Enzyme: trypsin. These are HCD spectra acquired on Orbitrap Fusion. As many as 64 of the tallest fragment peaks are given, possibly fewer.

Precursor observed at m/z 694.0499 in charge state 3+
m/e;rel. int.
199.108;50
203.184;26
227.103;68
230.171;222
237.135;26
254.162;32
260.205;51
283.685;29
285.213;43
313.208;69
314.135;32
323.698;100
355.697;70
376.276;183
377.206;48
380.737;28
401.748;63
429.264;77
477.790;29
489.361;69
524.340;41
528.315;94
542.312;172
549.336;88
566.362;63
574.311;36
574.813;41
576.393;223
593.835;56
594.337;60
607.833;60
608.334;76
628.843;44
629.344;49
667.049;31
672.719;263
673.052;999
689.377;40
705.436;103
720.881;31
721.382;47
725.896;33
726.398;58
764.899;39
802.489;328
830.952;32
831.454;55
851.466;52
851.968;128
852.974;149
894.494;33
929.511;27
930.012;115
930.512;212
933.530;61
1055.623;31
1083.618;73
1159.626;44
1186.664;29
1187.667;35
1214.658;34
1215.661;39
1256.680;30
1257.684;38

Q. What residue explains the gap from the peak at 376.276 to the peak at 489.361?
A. Peak-to-peak difference 113.085; matches leucine or isoleucine (L/I), residue mass 113.084.

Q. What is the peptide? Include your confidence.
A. [TMT6plex]-M[Oxidation]PRPPPPEMPESLK[TMT6plex] [99%]

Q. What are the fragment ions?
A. 376.276 (y1) | 489.361 (y2) | 576.393 (y3) | 705.436 (y4) | 802.489 (y5) | 401.748 (y5²⁺) | 933.530 (y6) | 1159.626 (y8) | 1256.680 (y9) | 628.843 (y9²⁺) | 725.896 (y11²⁺) | 377.206 (b1) | 574.311 (b8²⁺) | 566.362 (b3-CH4SO) | 355.697 (b4-NH3²⁺) | 1083.618 (b8-CH4SO) | 1214.658 (b9-CH4SO) | 672.719 (prec-CH4SO³⁺) | 314.135 (int PES) | 230.171 (whole tag) | 574.813 (b8²⁺ iso1) | 629.344 (y9²⁺ iso1) | 726.398 (y11²⁺ iso1) | 1215.661 (b9-CH4SO iso1) | 1257.684 (y9 iso1)

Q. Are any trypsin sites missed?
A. No missed sites.

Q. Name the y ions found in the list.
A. y1, y2, y3, y4, y5, y6, y8, y9 and y11.

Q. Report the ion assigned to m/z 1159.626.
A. m/z 1159.626 is identified as y8, representing the last 8 residues (PEMPESLK), charge 1+.